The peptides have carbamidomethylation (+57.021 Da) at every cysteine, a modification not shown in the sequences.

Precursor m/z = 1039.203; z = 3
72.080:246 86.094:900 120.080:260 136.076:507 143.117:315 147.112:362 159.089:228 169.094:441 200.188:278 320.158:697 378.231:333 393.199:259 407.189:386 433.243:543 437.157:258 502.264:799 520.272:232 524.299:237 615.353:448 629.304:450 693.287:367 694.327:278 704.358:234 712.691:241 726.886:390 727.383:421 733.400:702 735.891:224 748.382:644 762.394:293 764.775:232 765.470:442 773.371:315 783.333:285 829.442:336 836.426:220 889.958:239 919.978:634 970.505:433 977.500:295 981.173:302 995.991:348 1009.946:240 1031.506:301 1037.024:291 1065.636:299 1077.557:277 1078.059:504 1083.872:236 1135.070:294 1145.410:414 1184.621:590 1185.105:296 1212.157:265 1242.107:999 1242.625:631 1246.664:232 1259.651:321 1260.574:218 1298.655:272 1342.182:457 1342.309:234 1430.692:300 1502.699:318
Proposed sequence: GVYISIDVDSLDPAFAPGVSHIEPGGLSFR
Reliability: 0.90
Molecular formula: C142H215N35O44
Calculated monoisotopic mass: 3114.5662 Da
Matched intensity: 50%
Bond coverage: 12 of 29
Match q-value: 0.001
Stretches of unproven order: G1-Y3, S10-L11, P13-F15, P17-E23, P24-R30
Fragment annotation: 1242.11 [y24++], 86.09 [immonium L/I], 502.26 [b5-H2O], 733.40 [y7], 320.16 [b3], 748.38 [b7], 919.98 [y18++], 1184.62 [y23++], 433.24 [b4], 136.08 [immonium Y], 1078.06 [y21++ isotope], 1342.18 [y26++], 615.35 [b6-H2O], 727.38 [y14++ isotope], 726.89 [y14++], 829.44 [b8-H2O], 1031.51 [b10-H2O], 977.50 [y19++], 1135.07 [y22++], 762.39 [y15++], 1077.56 [y21++], 1298.66 [y25++], 120.08 [immonium F], 72.08 [immonium V], 520.27 [b5]

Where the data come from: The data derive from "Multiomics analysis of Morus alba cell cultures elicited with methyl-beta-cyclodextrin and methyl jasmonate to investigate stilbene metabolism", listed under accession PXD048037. Sample: Morus alba. Conditions of this sample: material: suspension culture cells; extract: total protein, phenol extraction, tryptic digest; time: 48 h. The digesting enzyme was trypsin. The peptide ions were fragmented by CID; the mass spectrometer was 6550 iFunnel Q-TOF LC/MS.